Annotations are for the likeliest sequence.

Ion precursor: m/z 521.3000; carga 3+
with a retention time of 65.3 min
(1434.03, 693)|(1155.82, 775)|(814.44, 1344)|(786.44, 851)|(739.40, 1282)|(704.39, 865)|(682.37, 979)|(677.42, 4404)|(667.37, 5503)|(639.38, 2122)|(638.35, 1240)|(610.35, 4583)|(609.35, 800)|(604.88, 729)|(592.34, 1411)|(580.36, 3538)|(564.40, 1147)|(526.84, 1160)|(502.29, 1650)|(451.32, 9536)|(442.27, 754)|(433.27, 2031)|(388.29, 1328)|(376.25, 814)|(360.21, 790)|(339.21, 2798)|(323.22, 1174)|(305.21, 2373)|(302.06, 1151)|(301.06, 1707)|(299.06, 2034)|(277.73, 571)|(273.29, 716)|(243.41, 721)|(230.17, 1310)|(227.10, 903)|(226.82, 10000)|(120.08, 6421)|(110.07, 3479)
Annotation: y1 at 451.32, y2 at 580.36, y3 at 677.42, y3++ at 339.21, b1 at 433.27, b3 at 667.37, b4 at 814.44, b2-H2O at 502.29, a3 at 639.38, int(PE) at 227.10, F immonium at 120.08, intact tag at 305.21
Peptide call: [+304.2071]-QSFFAPEK[+304.2071] (firm)
PTMs: a TMTpro tag on the N-terminus and a TMTpro tag on K8
Formula: C61[13C]14H114N12[15N]4O19
Calculated monoisotopic mass: 1560.8797 Da
Bond coverage: 6 of 7
Source protein: CDP-D-glucose-4,6-dehydratase (rfbG, Q6MMG6)
Residues: 171-178
Organism: Bdellovibrio bacteriovorus
Observed mass: 1560.878 Da

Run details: The sample derives from Bdellovibrio bacteriovorus HD100. Recorded for this sample: strain: HD100 and K-12 MG1655; material: cell pellet; genotype: wild type; medium: Ca/HEPES buffer. Proteolytic enzyme: trypsin. Spectra were acquired on Orbitrap Fusion Lumos.